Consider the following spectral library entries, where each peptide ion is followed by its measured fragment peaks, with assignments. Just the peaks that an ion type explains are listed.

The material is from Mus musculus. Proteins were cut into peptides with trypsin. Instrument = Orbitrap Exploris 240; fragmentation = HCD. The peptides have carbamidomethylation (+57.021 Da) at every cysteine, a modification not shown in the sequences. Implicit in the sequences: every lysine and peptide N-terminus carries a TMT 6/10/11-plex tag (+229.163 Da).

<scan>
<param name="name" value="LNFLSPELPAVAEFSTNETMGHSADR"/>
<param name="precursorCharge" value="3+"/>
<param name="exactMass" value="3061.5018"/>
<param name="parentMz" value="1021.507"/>
<mz>110.0710 120.0805 141.1020 143.1176 169.0968 171.1125 175.1186 185.0916 199.1073 201.0867 227.1022 230.1695 268.1651 282.1808 300.1548 314.1342 339.2021 340.1861 343.2536 361.1824 448.2143 457.2966 468.2444 508.2759 576.3690 585.2734 604.3647 642.2947 689.4538 717.4485 773.3347 776.4855 786.4698 804.4803 874.3822 985.4120 1002.5807 1003.4248 1030.5756 1115.6652 1117.4667 1143.6598 1218.5153 1288.5312 1305.5470 1311.7488 1435.6003 1452.6152 1581.6593 1652.6953 1653.6980 1919.8545</mz>
<relInt>6.5 11.5 19.3 3.3 45.5 4.9 18.8 3.6 8.9 5.5 32.7 8.0 25.9 4.0 4.0 8.5 10.7 12.2 7.0 4.0 13.4 13.0 8.5 3.4 9.4 8.0 31.3 16.9 6.9 52.9 12.7 6.3 21.9 100.0 17.8 3.2 12.9 9.3 91.7 12.3 12.9 64.9 14.9 5.2 28.1 9.5 3.6 18.4 10.7 14.4 16.5 4.2</relInt>
<label>"imm H" "imm F" "int(PA-CO)" "int(AV-CO)" "int(PA)" "int(AV)" "y1" "int(SP)" "int(PE-CO)" "int(AE)" "int(PE)" "tag ion" "int(PAV)" "int(LPA)" "int(VAE)" "int(SPE)" "int(PAVA)" "int(PEL)" "b1" "y3" "y4" "b2" "int(PAVAE)" "int(PELPA)" "a3" "y5" "b3" "y6" "a4" "b4" "y7" "a5" "b5-H2O" "b5" "y8" "y9-H2O" "a7" "y9" "b7" "a8" "y10" "b8" "y11" "y12-NH3" "y12" "b10" "y13-NH3" "y13" "y14" "y15" "y15 iso1" "y18"</label>
</scan>
Assignment confidence: secure

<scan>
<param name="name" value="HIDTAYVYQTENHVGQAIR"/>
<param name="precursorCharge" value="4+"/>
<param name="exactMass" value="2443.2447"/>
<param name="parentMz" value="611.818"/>
<mz>110.0711 136.0754 158.0921 175.1186 230.1695 292.1287 298.1734 339.6917 348.6968 367.2286 384.2161 447.7434 487.2972 544.3190 595.3406 643.3876 696.3870 767.4233 780.4446 894.4918 930.4877 1023.5318 1124.5795</mz>
<relInt>22.1 100.0 5.3 32.3 20.4 15.1 13.4 10.1 7.8 12.1 4.0 4.3 15.2 13.5 9.5 10.6 5.6 16.3 4.0 6.6 5.6 4.1 7.8</relInt>
<label>"imm H" "imm Y" "y1-NH3" "y1" "tag ion" "int(YQ)" "b3²⁺" "b4-H2O²⁺" "b4²⁺" "b1" "b5²⁺" "y8²⁺" "y4" "y5" "b3" "y6" "b4" "b5" "y7" "y8" "b6" "y9" "y10"</label>
</scan>
Assignment confidence: secure

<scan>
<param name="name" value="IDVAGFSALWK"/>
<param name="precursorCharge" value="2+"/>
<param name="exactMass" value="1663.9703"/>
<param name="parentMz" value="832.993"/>
<mz>120.0806 159.0914 230.1691 315.2596 343.2534 376.2755 458.2808 562.3539 628.3865 675.4382 685.4102 990.5448 1037.5979 1103.6284 1108.6355 1322.7332</mz>
<relInt>40.2 51.9 100.0 13.9 18.3 66.6 41.4 20.7 13.3 11.7 12.1 10.0 10.5 12.7 12.1 9.5</relInt>
<label>"imm F" "imm W" "tag ion" "a1" "b1" "y1" "b2" "y2" "b4" "y3" "b5" "b8" "y7" "b9" "y8" "y10"</label>
</scan>
Assignment confidence: secure